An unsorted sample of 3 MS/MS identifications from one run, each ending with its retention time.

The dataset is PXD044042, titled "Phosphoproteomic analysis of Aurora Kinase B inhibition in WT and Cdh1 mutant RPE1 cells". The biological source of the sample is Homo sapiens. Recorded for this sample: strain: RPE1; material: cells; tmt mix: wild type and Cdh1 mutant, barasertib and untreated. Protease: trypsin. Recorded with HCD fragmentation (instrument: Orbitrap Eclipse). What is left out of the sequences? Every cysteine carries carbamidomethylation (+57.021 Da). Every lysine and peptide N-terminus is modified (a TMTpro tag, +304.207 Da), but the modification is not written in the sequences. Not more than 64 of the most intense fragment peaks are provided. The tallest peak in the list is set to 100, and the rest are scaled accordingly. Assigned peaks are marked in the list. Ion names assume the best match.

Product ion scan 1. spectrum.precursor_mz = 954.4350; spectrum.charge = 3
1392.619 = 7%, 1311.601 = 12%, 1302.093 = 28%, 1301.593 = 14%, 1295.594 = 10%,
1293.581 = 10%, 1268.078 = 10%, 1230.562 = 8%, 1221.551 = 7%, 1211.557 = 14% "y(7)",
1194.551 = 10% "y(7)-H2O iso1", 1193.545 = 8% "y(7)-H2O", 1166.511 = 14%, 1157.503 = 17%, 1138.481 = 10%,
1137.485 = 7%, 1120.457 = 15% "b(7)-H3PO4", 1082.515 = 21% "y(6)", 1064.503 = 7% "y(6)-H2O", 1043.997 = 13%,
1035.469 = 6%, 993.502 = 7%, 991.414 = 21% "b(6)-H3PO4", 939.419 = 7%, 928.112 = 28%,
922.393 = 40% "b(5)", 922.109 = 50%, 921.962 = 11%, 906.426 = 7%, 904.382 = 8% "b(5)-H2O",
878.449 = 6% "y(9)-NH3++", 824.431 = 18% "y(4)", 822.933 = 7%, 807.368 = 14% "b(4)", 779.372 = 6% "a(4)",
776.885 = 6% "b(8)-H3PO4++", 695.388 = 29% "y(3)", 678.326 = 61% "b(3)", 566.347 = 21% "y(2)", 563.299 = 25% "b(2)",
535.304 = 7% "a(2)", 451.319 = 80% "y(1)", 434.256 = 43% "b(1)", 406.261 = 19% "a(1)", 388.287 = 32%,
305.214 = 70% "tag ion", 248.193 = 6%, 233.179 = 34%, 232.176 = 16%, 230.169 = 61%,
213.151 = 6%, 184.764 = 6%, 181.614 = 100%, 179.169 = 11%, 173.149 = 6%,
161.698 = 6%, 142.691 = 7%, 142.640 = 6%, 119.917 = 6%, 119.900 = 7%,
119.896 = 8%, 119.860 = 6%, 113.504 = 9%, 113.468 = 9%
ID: EEDEDS(+79.97)EKEEEEEDK
Estimated confidence: almost certain
tR = 16.6 min

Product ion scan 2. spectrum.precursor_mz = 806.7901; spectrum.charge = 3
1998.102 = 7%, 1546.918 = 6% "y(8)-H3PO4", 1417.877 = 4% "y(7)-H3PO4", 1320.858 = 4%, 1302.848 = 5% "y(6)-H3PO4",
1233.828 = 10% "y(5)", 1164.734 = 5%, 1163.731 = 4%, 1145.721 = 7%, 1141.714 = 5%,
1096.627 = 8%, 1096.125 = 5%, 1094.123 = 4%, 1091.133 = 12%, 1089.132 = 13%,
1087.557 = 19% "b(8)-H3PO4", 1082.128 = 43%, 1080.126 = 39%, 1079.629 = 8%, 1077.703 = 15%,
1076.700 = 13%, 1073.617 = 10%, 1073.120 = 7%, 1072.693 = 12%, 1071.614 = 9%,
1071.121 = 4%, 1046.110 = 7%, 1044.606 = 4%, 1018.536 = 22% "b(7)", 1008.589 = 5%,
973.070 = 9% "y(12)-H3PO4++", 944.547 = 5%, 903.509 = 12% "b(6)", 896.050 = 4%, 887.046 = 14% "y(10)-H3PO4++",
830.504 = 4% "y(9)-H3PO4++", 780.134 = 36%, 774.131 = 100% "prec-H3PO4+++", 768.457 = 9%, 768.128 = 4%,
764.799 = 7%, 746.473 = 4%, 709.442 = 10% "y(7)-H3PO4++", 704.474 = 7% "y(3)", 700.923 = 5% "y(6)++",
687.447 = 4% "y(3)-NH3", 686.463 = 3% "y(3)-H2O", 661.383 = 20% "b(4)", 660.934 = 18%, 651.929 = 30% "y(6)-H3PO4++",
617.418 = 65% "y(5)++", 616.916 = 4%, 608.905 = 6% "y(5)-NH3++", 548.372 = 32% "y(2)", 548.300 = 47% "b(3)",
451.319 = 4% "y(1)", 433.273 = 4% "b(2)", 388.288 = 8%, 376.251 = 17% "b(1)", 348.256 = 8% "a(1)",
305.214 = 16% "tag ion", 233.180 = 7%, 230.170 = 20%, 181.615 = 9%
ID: AGDLLEDS(+79.97)PKRPK
Estimated confidence: almost certain
tR = 37.8 min

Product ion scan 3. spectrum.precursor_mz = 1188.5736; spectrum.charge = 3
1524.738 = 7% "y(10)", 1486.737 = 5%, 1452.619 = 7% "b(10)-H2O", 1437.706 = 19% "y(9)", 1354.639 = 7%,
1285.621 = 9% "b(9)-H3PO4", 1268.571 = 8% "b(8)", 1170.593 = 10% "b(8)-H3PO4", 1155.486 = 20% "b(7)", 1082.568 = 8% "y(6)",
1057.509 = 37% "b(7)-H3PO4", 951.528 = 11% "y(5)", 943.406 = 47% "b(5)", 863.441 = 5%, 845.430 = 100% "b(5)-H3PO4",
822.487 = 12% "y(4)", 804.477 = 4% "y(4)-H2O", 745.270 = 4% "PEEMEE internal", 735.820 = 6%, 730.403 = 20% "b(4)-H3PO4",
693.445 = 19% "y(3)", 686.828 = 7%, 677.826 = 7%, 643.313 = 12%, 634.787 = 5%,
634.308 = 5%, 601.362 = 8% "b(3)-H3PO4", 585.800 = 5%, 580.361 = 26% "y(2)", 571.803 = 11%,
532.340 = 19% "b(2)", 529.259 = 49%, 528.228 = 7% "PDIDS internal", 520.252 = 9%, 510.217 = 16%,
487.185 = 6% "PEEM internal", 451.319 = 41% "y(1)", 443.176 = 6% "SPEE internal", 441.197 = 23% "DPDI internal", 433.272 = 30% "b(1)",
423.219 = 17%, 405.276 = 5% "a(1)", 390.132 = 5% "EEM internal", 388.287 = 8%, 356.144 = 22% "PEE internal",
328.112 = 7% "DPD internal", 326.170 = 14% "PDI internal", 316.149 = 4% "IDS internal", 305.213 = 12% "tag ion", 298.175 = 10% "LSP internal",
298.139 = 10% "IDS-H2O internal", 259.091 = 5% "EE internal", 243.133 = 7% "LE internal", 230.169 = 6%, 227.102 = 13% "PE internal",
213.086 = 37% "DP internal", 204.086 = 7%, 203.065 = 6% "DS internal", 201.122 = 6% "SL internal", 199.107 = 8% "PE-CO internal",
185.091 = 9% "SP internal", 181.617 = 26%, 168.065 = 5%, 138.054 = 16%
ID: QVS(+79.97)EDPDIDSLLETLSPEEMEELEK
Estimated confidence: almost certain
tR = 139.2 min